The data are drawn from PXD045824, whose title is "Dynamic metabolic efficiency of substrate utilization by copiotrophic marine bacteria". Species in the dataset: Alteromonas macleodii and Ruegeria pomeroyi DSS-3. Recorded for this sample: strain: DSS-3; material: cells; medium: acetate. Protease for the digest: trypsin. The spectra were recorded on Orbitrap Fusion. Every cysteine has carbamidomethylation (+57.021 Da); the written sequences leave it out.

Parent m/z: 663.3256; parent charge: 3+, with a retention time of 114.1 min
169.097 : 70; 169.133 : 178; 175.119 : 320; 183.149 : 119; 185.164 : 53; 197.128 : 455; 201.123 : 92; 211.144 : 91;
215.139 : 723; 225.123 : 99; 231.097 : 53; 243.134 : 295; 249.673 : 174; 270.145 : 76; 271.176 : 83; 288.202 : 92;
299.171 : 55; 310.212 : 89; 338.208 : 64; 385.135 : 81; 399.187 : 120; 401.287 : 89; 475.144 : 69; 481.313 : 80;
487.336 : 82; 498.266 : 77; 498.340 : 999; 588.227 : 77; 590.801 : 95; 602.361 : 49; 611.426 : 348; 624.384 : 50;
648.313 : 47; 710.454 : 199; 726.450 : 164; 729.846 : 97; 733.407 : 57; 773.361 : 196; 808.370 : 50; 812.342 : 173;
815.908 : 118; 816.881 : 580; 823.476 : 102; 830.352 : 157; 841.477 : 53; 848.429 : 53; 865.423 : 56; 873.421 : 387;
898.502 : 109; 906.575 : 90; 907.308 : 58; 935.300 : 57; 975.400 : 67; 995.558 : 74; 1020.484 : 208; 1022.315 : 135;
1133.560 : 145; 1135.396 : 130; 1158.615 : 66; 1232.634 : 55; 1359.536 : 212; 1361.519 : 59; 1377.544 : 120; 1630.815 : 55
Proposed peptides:
- ELLSSYDYPGDDIPIIR with a sodium ion in place of a proton (+21.982 Da); the site is not settled (0.90)
Taxon: Ruegeria pomeroyi | Measured neutral mass: 1986.955 Da
Interpreted peaks: 175.12: y1 | 183.15: internal IP-28 | 201.12: internal LS | 211.14: internal IP | 215.14: a2 | 225.12: b2-18 | 243.13: b2 | 249.67: y4^2 | 271.18: y2-17 | 288.20: y2 | 338.21: b3-18 | 385.14: internal PGDD | 401.29: y3 | 475.14: internal SSYD(na) | 481.31: y4-17 | 498.34: y4 | 611.43: y5 | 648.31: y11^2 | 726.45: y6 | 729.85: y12^2 | 773.36: y13^2 | 808.37: y14-17^2 | 812.34: b7-18 | 816.88: y14^2 | 830.35: b7 | 841.48: y7 | 873.42: y15^2 | 898.50: y8 | 975.40: b8-18 | 995.56: y9 | 1158.62: y10 | 1359.54: b12-18 | 1377.54: b12